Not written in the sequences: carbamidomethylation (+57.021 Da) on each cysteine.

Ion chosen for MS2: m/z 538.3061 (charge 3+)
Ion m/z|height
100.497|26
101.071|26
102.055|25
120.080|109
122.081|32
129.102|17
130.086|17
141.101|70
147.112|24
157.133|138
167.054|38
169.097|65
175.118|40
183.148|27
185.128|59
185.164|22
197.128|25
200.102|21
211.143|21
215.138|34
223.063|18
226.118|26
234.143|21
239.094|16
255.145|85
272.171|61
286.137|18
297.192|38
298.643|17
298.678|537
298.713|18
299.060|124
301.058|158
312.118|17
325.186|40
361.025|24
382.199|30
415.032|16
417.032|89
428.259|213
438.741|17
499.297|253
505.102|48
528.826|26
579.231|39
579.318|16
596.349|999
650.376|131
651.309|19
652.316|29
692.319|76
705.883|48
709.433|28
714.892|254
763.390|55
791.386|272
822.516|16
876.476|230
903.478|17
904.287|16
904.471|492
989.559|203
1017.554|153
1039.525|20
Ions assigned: 175.12 (y1); 272.17 (y2); 428.26 (y4); 499.30 (y5); 596.35 (y6); 298.68 (y6^2+); 709.43 (y7); 822.52 (y8); 650.38 (y13^2+); 714.89 (y14^2+); 185.13 (b2); 579.23 (b6); 692.32 (b7); 791.39 (b8); 904.47 (b9); 1017.55 (b10); 255.15 (y2-NH3); 579.32 (y6-NH3); 705.88 (y14-H2O^2+); 157.13 (a2); 763.39 (a8); 876.48 (a9); 989.56 (a10); 141.10 (int. PA-CO); 169.10 (int. PA); 183.15 (int. IP-CO); 197.13 (int. VP); 211.14 (int. IP); 226.12 (int. PAG); 325.19 (int. PAGV); 102.06 (imm(E))
First choice: ALEGADIVIIPAGVPR with a sodium ion in place of a proton (+21.982 Da) (unlocalised)
Probability correct: 45%
Could also be: ALEGADLVIIPAGVPR + a sodium ion in place of a proton (+21.982 Da) (site open) (45%)
Observed mass: 1611.896 Da

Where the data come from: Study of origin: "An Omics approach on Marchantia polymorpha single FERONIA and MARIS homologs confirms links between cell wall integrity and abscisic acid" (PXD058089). The sample under study is from Marchantia polymorpha. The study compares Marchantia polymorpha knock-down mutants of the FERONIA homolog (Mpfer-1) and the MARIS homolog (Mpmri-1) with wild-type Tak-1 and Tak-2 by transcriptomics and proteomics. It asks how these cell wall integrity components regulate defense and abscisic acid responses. Sample details: run type: fraction series; material: thallus with rhizoids; pooled conditions: Tak-1, Tak-2, Mpfer-1, Mpmri-1; extract: strong cation exchange fractionation; fraction: SCX fraction 6. The digest was prepared with trypsin. Setup: Q Exactive Plus, HCD.